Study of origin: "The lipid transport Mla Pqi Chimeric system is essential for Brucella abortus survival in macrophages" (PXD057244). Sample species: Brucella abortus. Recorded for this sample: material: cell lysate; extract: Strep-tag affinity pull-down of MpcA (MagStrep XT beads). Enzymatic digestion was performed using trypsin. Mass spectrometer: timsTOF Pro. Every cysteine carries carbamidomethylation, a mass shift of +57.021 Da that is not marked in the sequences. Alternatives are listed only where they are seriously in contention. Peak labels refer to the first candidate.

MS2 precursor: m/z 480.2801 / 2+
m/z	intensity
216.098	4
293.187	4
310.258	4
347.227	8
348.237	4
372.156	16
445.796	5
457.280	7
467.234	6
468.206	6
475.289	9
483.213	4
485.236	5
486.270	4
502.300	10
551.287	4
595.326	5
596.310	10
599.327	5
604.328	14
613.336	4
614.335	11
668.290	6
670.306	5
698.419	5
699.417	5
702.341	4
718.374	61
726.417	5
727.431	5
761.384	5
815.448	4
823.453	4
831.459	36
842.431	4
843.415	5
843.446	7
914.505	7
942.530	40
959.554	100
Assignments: 347.227: y3 +LSK; 475.289: y4 +Q; 604.328: y5 +E; 718.374: y6 +N; 831.459: y7 +I; 613.336: b5; 726.417: b6 +L; 457.280: y4-H2O; 595.326: b5-H2O; 596.310: b5-NH3; 698.419: a6; 959.554: prec; 485.236: internal INEQ
Proposed peptide: KINEQLSK [99%]
Modifications: none; Theoretical neutral mass: 958.5447 Da; Error: +0.9 ppm; Matched intensity: 59%; Bonds covered: 6 of 7; Protein match: Membrane protein (BruAb1_1322, Q57CH8); Position in protein: 88-95; Precursor neutral mass: 958.546 Da; Stretches of unproven order: S7-K8